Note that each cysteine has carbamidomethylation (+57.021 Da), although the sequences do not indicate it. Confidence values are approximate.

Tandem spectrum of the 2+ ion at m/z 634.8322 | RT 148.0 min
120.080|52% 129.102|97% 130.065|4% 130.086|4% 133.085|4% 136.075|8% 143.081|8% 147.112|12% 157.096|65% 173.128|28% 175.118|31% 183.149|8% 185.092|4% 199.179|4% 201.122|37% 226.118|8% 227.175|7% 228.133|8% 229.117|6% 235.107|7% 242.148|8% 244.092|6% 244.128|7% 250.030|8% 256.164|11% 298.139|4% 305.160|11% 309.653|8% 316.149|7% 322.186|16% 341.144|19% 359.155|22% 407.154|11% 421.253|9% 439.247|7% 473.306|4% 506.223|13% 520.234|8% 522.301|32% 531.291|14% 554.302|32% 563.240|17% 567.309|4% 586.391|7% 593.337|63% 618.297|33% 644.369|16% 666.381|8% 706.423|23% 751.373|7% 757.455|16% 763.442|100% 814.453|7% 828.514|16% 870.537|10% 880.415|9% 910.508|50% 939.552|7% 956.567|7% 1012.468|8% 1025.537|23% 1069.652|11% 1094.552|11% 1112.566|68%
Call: [+43.0058]-ISDFGLATVFR
Probability correct: 99%
Modified residues: carbamylation on the N-terminus | Formula: C58H89N15O17 | Monoisotopic mass: 1267.6561 Da | Precursor mass error: -4.9 ppm | Cleavages seen: 10 of 10 | Protein: Serine/threonine-protein kinase Chk1 (CHEK1, O14757) | Neutral mass: 1267.650 Da
Fragment annotation:
120.080|52% [imm F] 129.102|97% [a1] 130.065|4% [n/a] 130.086|4% [n/a] 133.085|4% [n/a] 136.075|8% [n/a] 143.081|8% [n/a] 147.112|12% [n/a] 157.096|65% [b1] 173.128|28% [int. TV-CO] 175.118|31% [y1] 183.149|8% [n/a] 185.092|4% [n/a] 199.179|4% [n/a] 201.122|37% [int. TV] 226.118|8% [b2-H2O] 227.175|7% [n/a] 228.133|8% [n/a] 229.117|6% [n/a] 235.107|7% [n/a] 242.148|8% [int. GLA] 244.092|6% [n/a] 244.128|7% [b2] 250.030|8% [n/a] 256.164|11% [n/a] 298.139|4% [n/a] 305.160|11% [y2-NH3] 309.653|8% [n/a] 316.149|7% [n/a] 322.186|16% [y2] 341.144|19% [b3-H2O] 359.155|22% [b3] 407.154|11% [int. SDFG] 421.253|9% [y3] 439.247|7% [n/a] 473.306|4% [n/a] 506.223|13% [b4] 520.234|8% [n/a] 522.301|32% [y4] 531.291|14% [n/a] 554.302|32% [n/a] 563.240|17% [b5] 567.309|4% [n/a] 586.391|7% [n/a] 593.337|63% [y5] 618.297|33% [n/a] 644.369|16% [n/a] 666.381|8% [n/a] 706.423|23% [y6] 751.373|7% [n/a] 757.455|16% [n/a] 763.442|100% [y7] 814.453|7% [n/a] 828.514|16% [n/a] 870.537|10% [n/a] 880.415|9% [n/a] 910.508|50% [y8] 939.552|7% [n/a] 956.567|7% [n/a] 1012.468|8% [n/a] 1025.537|23% [y9] 1069.652|11% [n/a] 1094.552|11% [b10] 1112.566|68% [y10]

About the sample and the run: The sample was obtained from Homo sapiens. Sample conditions: run type: fraction series; strain: HEK293; material: cells; dose: 1 mg peptide; fraction: 01. The peptides come from proteins digested with trypsin. Fragmentation technique: HCD.